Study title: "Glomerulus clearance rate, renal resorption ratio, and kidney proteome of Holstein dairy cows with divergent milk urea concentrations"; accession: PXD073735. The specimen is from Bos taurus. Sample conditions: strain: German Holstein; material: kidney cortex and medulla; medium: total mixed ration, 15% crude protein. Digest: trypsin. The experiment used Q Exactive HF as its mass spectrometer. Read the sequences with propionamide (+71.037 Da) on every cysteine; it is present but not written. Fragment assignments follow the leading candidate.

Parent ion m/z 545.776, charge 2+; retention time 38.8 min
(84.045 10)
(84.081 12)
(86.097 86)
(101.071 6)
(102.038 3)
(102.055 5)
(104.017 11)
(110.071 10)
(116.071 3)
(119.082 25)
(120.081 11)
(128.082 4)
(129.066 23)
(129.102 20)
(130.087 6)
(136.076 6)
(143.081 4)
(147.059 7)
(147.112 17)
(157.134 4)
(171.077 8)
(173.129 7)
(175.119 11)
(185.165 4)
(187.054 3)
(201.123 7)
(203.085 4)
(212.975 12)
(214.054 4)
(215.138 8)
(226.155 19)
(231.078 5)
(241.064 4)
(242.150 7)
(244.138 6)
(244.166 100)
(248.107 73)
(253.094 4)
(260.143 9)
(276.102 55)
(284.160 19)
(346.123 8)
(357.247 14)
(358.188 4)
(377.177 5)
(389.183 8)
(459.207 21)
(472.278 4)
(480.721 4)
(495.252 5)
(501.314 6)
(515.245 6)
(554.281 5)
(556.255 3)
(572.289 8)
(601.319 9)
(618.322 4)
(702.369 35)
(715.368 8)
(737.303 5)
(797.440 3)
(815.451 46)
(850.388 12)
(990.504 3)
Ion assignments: 147.112 y1 +K, 244.166 y2 +P, 357.247 y3 +I, 472.278 y4 +D, 601.319 y5 +E, 702.369 y6 +T, 815.451 y7 +L, 495.252 y8²⁺ +C, 276.102 b2 +TC, 389.183 b3 +L, 129.102 y1-H2O, 130.087 y1-NH3, 226.155 y2-H2O, 797.440 y7-H2O, 248.107 a2, 215.138 internal LT, 346.123 internal TED, 459.207 internal LTED, 84.045 immonium E-H2O, 84.081 immonium K-NH3, 86.097 immonium L/I, 102.055 immonium E
Candidates, best first:
1) TCLTEDIPK (confidence 0.99)
PTMs: only the fixed ones
Backbone bonds with an ion: 8 of 8
Taxon: Bos taurus
Neutral mass: 1089.537 Da
Residues whose order the peaks leave open: none